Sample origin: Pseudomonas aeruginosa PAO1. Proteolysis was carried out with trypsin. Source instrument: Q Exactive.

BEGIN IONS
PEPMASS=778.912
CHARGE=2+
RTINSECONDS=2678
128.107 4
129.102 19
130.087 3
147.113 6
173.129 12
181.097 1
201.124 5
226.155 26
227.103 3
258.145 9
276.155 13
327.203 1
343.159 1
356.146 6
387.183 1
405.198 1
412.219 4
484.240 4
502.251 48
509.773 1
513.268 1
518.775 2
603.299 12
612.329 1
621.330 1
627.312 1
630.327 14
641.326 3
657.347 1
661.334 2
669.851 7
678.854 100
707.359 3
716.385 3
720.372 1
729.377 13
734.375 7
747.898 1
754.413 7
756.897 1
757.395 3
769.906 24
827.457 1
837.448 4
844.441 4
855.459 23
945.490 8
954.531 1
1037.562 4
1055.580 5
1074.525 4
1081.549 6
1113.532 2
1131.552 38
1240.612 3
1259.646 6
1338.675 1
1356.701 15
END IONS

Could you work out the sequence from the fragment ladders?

The precursor ion at m/z 778.912 carries charge 2+, so its neutral mass is 1555.809 Da.

Take water plus a proton (19.018) as the start and read the y series from the C-terminus:
y1 147.113: +128.095 = K
y2 276.155: +129.042 = E
y3 405.198: +129.043 = E
y4 502.251: +97.053 = P
y5 603.299: +101.048 = T
y6 716.385: +113.086 = L/I
y7 844.441: +128.056 = Q
y8 945.490: +101.049 = T
y9 1074.525: +129.035 = E
y10 1131.552: +57.027 = G
y11 1259.646: +128.094 = K
y12 1356.701: +97.055 = P
MH+ minus the last y ion: 200.12 = a gap consistent with L/I + S, or T + V

b series, N-terminal residue first, counted from a proton (1.007):
b2 201.124: +200.117 = a gap consistent with L/I + S, or T + V
b? 954.531: +753.407 = a gap, not read here
b? 1055.580: +101.049 = T

Partial sequence: {200.117}PKGETQLTPEEK. Any L could be I.

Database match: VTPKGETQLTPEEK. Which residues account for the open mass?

200.117: VT, 200.116 by calculation
Total: 1555.809 Da calculated, 1555.809 Da from the precursor.

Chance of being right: 0.99
Identified fragments: 129.102 (y1-H2O) | 130.087 (y1-NH3) | 147.113 (y1) | 173.129 (a2) | 201.124 (b2) | 226.155 (internal PK) | 227.103 (internal PE) | 258.145 (y2-H2O) | 276.155 (y2) | 327.203 (internal TPK) | 356.146 (internal PEE) | 405.198 (y3) | 412.219 (b8-H2O++) | 484.240 (y4-H2O) | 502.251 (y4) | 513.268 (internal PKGET) | 603.299 (y5) | 630.327 (y11++) | 641.326 (internal PKGETQ) | 669.851 (y12-H2O++) | 678.854 (y12++) | 716.385 (y6) | 720.372 (y13-H2O++) | 729.377 (y13++) | 769.906 (precursor-H2O++) | 844.441 (y7) | 945.490 (y8) | 954.531 (b9) | 1037.562 (b10-H2O) | 1055.580 (b10) | 1074.525 (y9) | 1113.532 (y10-H2O) | 1131.552 (y10) | 1259.646 (y11) | 1356.701 (y12)